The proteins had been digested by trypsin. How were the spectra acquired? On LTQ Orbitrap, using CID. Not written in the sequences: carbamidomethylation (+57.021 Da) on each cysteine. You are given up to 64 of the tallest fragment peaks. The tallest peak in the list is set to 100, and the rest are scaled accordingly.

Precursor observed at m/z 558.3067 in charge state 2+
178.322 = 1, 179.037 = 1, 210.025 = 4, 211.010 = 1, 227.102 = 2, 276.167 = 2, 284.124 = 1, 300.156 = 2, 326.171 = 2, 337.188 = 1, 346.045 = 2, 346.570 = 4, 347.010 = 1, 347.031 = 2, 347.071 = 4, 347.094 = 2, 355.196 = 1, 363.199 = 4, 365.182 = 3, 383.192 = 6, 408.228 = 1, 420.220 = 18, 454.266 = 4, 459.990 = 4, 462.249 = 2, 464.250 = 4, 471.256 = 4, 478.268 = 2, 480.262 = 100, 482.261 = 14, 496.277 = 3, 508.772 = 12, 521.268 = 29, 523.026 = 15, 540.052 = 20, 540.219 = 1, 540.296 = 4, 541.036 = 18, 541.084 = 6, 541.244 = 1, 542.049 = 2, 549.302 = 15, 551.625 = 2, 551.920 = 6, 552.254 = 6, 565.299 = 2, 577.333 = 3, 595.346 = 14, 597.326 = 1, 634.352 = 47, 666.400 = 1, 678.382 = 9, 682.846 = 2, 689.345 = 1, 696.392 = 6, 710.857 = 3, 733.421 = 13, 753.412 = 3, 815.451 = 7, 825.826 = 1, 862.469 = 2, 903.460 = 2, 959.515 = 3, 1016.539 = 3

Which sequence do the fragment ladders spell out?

Since the precursor at m/z 558.3067 has charge 2+, its neutral mass is 1114.599 Da.

Start at 19.018 (water plus a proton) and follow the y series from the C-terminus:
y2 276.167: +257.149 = perhaps E + K, or R + T (order unknown)
y3 363.199: +87.032 = S
y4 420.220: +57.021 = G
y5 521.268: +101.048 = T
y6 634.352: +113.084 = L/I
y7 733.421: +99.069 = V
y8 862.469: +129.048 = E
y9 959.515: +97.046 = P
y10 1016.539: +57.024 = G
From: last y ion; to: whole peptide (MH+); difference: 99.07 = V

Reading from the N-terminal end, the b series starts at a proton (1.007):
b ion 383.192: +382.185 = a gap of unknown composition
b ion 482.261: +99.069 = V
b ion 595.346: +113.085 = L/I
b ion 696.392: +101.046 = T
b ion 753.412: +57.020 = G
Spacing between the final b ion and MH+ minus water: 344.18 = a gap of unknown composition

What the steps support is VGPEVLTGS[257.149]; they leave the rest open. Mass does not tell L from I, so L stands for either.

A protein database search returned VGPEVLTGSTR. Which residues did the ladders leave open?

257.149 Da is TR, whose residues add up to 257.149.
The peptide's calculated mass is 1114.598 Da.

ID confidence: secure, 99%
Matched peaks:
- int(PE), 227.102
- y2, 276.167
- int(GPE), 284.124
- int(PEV), 326.171
- a4, 355.196
- y3, 363.199
- b4-18, 365.182
- b4, 383.192
- y4, 420.220
- a5, 454.266
- b5-18, 464.250
- y9-18^2, 471.256
- y9^2, 480.262
- b5, 482.261
- y10^2, 508.772
- y5, 521.268
- parent-18^2, 549.302
- b6-18, 577.333
- b6, 595.346
- int(PEVLTG), 597.326
- y6, 634.352
- b7-18, 678.382
- b7, 696.392
- y7, 733.421
- b8, 753.412
- y8, 862.469
- y9, 959.515
- y10, 1016.539